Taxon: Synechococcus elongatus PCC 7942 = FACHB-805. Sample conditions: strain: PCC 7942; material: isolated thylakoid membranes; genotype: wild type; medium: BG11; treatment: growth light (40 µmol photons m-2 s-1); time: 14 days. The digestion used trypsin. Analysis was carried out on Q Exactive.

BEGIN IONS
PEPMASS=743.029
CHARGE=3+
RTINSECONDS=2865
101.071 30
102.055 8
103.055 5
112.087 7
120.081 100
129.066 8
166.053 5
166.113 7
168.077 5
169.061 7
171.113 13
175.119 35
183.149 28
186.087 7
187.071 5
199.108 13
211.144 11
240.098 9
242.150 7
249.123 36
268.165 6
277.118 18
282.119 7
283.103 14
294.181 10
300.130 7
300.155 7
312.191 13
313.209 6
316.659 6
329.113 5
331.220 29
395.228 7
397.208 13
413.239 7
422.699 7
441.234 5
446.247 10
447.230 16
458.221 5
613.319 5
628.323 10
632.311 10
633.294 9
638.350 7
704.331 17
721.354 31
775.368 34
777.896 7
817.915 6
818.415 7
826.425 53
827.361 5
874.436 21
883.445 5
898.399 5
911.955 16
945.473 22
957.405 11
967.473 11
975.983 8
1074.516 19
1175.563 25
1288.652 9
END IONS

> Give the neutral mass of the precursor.
In daltons, 2226.065, from (m/z − 1.00728) × 3.

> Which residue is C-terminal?
R = arginine.

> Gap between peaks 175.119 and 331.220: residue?
The spacing of 156.101 matches arginine (R), whose residue mass is 156.101.

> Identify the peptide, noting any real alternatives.
FEQGNPIGELQVAPDADDRR (99%)

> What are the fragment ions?
101.071: immonium Q; 102.055: immonium E; 112.087: immonium R-NH3; 120.081: immonium F; 166.113: y2^2; 169.061: internal GE-H2O; 171.113: internal IG; 175.119: y1; 183.149: internal PI-CO; 186.087: internal QG; 187.071: internal GE; 211.144: internal PI; 242.150: internal LQ; 249.123: a2; 268.165: internal PIG; 277.118: b2; 300.130: internal QGN; 300.155: internal IGE; 313.209: y2-H2O; 316.659: y5^2; 331.220: y2; 397.208: internal PIGE; 422.699: y7^2; 446.247: y3; 458.221: y8^2; 628.323: y11^2; 632.311: y5; 638.350: internal PIGELQ; 721.354: y13^2; 777.896: y14^2; 817.915: y15-NH3^2; 818.415: y15-NH3^2+i; 826.425: y15^2; 827.361: y7-NH3; 874.436: y16-H2O^2; 883.445: y16^2; 898.399: y8-NH3; 911.955: y17^2; 967.473: y18-NH3^2; 975.983: y18^2
Probable second peptide in the scan: TPLTEAVAAADSQGR, 2+, precursor 743.88. Ions: 199.108: b2; 312.191: b3; 413.239: b4; 447.230: y4; 613.319: b6; 633.294: y6; 704.331: y7; 775.368: y8; 945.473: y10; 1074.516: y11; 1175.563: y12; 1288.652: y13